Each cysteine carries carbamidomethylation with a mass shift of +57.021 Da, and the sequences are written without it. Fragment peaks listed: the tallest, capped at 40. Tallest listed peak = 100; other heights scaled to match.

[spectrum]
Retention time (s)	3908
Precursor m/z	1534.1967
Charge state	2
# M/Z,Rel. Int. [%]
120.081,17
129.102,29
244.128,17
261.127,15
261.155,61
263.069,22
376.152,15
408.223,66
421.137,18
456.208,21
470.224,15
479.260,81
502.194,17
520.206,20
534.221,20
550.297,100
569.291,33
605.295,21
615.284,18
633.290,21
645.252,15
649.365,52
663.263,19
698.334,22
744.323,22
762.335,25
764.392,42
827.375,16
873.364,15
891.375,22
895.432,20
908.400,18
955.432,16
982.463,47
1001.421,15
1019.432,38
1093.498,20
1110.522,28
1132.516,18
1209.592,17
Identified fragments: 261.155 [y2 +NK]; 408.223 [y3 +F]; 479.260 [y4 +A]; 550.297 [y5 +A]; 649.365 [y6 +V]; 764.392 [y7 +D]; 895.432 [y8 +M]; 982.463 [y9 +S]; 1110.522 [y10 +Q]; 1209.592 [y11 +V]; 520.206 [b5]; 633.290 [b6 +L]; 762.335 [b7 +E]; 891.375 [b8 +E]; 1019.432 [b9 +Q]; 1132.516 [b10 +I]; 244.128 [y2-NH3]; 1093.498 [y10-NH3]; 456.208 [b5-CH4SO]; 502.194 [b5-H2O]; 569.291 [b6-CH4SO]; 615.284 [b6-H2O]; 698.334 [b7-CH4SO]; 744.323 [b7-H2O]; 827.375 [b8-CH4SO]; 873.364 [b8-H2O]; 955.432 [b9-CH4SO]; 1001.421 [b9-H2O]; 129.102 [a2]; 605.295 [a6]; 261.127 [internal-M(+15.99)L]; 263.069 [internal-DM(+15.99)]; 376.152 [internal-DM(+15.99)L]; 421.137 [internal-GTDM(+15.99)]; 120.081 [imm F]
Peptide: VGTDM(+15.99)LEEQITAFEDYVQSMDVAAFNK
Reliability: very high, 98%
Elemental formula: C133H203N31O48S2 | Error: -1.6 ppm | Matched intensity: 92% | Order taken from the database: V1-M5, T11-Y16, N26-K27

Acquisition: The sample is from Homo sapiens. Recorded for this sample: strain: HEK293; material: cells; extract: total proteome; method: SILAC labelling; fraction: 07. Digestion was done with trypsin. The fragments were produced by HCD.